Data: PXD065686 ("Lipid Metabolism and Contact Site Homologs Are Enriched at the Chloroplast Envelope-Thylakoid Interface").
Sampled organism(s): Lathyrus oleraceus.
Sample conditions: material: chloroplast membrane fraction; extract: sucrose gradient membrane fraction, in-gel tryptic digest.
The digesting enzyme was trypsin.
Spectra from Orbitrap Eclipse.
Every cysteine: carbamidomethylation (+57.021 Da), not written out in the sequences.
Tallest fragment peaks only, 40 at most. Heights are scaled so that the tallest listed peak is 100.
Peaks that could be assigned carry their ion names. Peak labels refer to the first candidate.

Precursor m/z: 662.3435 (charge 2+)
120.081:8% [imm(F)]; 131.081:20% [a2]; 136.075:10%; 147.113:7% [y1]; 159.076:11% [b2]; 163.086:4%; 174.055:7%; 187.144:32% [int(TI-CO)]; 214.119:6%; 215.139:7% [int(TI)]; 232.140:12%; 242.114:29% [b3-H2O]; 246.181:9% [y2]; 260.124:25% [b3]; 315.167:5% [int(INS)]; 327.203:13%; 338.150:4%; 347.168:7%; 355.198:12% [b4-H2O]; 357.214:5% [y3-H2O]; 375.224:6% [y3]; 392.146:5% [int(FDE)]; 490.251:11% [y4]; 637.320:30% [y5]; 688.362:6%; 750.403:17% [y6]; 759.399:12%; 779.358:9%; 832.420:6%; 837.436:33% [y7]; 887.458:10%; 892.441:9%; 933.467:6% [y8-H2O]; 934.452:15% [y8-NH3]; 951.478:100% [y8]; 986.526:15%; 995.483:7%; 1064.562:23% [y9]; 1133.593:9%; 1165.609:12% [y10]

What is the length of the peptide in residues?
The peptide has 12 residues.

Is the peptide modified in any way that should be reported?
Nope.

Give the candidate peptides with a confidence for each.
1. SATINSIFDEVK: 99%

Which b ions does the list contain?
b2 and b3.